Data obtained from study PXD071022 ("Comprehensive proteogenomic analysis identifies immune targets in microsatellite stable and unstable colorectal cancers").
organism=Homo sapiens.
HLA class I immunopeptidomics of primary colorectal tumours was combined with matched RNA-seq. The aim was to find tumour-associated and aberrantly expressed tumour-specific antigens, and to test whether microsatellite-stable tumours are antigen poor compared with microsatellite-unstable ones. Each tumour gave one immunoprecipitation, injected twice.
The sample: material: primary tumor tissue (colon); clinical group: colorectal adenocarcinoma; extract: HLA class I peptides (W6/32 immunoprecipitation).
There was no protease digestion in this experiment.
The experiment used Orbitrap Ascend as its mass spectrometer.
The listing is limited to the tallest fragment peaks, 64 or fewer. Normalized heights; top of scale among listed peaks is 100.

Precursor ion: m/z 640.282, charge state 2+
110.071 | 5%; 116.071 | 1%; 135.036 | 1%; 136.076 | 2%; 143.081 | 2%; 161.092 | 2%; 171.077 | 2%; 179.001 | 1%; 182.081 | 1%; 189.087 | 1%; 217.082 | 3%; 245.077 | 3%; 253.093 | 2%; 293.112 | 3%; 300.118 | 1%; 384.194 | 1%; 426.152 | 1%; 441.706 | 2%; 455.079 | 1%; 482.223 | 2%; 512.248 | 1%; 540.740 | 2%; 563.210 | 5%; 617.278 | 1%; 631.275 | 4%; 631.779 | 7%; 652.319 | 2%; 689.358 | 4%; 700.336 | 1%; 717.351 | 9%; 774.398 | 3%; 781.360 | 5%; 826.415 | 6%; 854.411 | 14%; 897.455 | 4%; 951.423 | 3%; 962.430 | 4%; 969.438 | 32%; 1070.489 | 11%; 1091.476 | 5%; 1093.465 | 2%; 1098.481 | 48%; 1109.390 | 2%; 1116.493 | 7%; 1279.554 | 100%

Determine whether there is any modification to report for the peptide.
Modifications to report: none.

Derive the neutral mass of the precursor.
It is 1278.549 Da, since (m/z − 1.00728) × 2 gives that value.

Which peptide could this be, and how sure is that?
STEARTAHDEY (99%)

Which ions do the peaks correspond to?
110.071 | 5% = imm. H; 116.071 | 1% = none; 135.036 | 1% = none; 136.076 | 2% = imm. Y; 143.081 | 2% = none; 161.092 | 2% = a2; 171.077 | 2% = b2-H2O; 179.001 | 1% = none; 182.081 | 1% = y1; 189.087 | 1% = b2; 217.082 | 3% = DE-CO internal; 245.077 | 3% = DE internal; 253.093 | 2% = HD internal; 293.112 | 3% = y2-H2O; 300.118 | 1% = b3-H2O; 384.194 | 1% = none; 426.152 | 1% = y3; 441.706 | 2% = none; 455.079 | 1% = none; 482.223 | 2% = none; 512.248 | 1% = none; 540.740 | 2% = b10-H2O 2+; 563.210 | 5% = y4; 617.278 | 1% = none; 631.275 | 4% = precursor-H2O 2+; 631.779 | 7% = none; 652.319 | 2% = none; 689.358 | 4% = a7; 700.336 | 1% = none; 717.351 | 9% = b7; 774.398 | 3% = none; 781.360 | 5% = none; 826.415 | 6% = a8; 854.411 | 14% = b8; 897.455 | 4% = none; 951.423 | 3% = b9-H2O; 962.430 | 4% = y8; 969.438 | 32% = b9; 1070.489 | 11% = a10; 1091.476 | 5% = y9; 1093.465 | 2% = none; 1098.481 | 48% = b10; 1109.390 | 2% = none; 1116.493 | 7% = none; 1279.554 | 100% = precursor